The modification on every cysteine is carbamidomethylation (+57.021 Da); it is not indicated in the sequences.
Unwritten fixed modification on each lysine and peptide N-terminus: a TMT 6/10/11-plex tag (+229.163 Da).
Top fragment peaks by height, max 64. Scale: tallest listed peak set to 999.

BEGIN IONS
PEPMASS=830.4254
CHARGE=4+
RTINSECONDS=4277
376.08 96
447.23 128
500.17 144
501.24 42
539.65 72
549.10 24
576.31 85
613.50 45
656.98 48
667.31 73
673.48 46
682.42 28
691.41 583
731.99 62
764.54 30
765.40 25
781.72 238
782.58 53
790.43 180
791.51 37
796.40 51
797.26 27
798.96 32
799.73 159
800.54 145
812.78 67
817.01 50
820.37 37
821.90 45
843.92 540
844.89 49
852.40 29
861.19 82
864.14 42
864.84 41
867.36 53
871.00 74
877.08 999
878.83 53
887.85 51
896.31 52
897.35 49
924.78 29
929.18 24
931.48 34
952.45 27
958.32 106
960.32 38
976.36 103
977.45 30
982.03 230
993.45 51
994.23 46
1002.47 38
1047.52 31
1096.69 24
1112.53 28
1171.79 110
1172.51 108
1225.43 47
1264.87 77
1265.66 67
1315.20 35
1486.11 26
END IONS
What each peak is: y1 +K = 376.08, y2 +A = 447.23, y3 +E = 576.31, y4 +D = 691.41, y5 +V = 790.43, y7 +DA = 976.36, y8²⁺ +K = 667.31, y9²⁺ +E = 731.99, y10²⁺ +E = 796.40, y13²⁺ +QAE = 960.32, y15²⁺ +SS = 1047.52, b3 +AAQ = 500.17, b10 = 1225.43, b14²⁺ = 799.73, b17²⁺ +EEE = 993.45, b18²⁺ +K = 1171.79, y7-H2O = 958.32, y6 or y11²⁺ = 861.19, b3 M+1 = 501.24, y5 M+1 = 791.51, y7 M+1 = 977.45
Assignment: AAQPPTETAESSQAEEEKDAVDEAK
Reliability: very strong, 99%
Mods: only the fixed ones; Monoisotopic mass: 3317.6719 Da; Error: +0.2 ppm; Share of listed intensity explained: 37%; Species: Mus musculus; Order not fixed by the main ion series: A1-Q3, P4-E10, Q13-A14, D19-A20

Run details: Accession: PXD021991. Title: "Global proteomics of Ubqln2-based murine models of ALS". The study covers Homo sapiens and Mus musculus. The enzyme used for digestion was trypsin. Fragmentation mode: CID. The fragment scans are low resolution (about ±0.5 m/z).